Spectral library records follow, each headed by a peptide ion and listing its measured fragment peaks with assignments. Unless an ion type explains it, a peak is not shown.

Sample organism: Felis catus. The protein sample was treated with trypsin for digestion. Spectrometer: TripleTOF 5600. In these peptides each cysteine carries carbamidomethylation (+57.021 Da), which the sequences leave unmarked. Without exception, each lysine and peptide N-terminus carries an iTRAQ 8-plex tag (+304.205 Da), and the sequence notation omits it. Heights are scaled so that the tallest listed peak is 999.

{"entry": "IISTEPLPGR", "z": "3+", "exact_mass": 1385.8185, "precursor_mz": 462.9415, "msms": [[102.055, 75, "immonium E"], [112.087, 56, "immonium R-NH3"], [155.081, 66, "int PG"], [158.093, 165, "y1-NH3"], [175.119, 442, "y1"], [183.149, 169, "int PL-CO"], [211.142, 68, "int PL"], [215.113, 80, "y2-NH3"], [231.096, 46, "int TE"], [305.210, 311, "whole tag"], [312.168, 301, "y3-NH3"], [329.193, 467, "y3"], [390.301, 96, "a1"], [418.296, 939, "b1"], [442.280, 75, "y4"], [531.378, 133, "b2"], [539.329, 999, "y5"], [600.407, 116, "b3-H2O"], [618.408, 43, "b3"], [701.446, 61, "b4-H2O"], [769.418, 42, "y7"]]}
Confidence in the match: probable